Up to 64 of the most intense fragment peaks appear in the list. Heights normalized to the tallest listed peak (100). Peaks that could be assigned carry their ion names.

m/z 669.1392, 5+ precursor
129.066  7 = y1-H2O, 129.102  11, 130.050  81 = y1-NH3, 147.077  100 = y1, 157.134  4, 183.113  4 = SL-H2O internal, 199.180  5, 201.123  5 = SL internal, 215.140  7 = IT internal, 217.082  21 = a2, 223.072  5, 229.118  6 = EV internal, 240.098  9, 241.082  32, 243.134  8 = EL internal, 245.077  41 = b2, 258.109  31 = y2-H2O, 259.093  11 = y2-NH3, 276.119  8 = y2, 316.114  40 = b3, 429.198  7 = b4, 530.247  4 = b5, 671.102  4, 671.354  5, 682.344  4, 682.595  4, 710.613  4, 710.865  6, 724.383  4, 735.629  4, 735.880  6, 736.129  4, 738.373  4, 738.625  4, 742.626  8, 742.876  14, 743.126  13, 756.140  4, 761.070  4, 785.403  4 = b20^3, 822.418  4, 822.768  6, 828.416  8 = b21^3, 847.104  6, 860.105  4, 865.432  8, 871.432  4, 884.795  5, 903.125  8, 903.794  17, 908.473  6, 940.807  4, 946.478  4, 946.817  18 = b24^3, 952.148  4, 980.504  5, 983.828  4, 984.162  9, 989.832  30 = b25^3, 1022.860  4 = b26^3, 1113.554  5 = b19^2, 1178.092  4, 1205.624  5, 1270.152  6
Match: DEAITYKC[+57.0215]PKDREGKSSLFKELLEEVEQ
Conf.: 90%
Mods: carbamidomethylation on C8 | Monoisotopic mass: 3340.6497 Da | Cleavages seen: 11 of 27 | Observed mass: 3340.660 Da | Residues whose order the peaks leave open: D1-E2, Y6-F19, L22-E24

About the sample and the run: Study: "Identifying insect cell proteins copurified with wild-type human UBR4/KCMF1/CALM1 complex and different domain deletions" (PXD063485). Source species: Trichoplusia ni. Sample conditions: strain: High Five cells; material: purified recombinant human UBR4/KCMF1/CALM1 complex with copurified insect proteins; extract: HisTrap affinity and size-exclusion purification. Enzymatic digestion was performed using Asp-N. Precursors were fragmented using HCD; instrument: Orbitrap Exploris 480.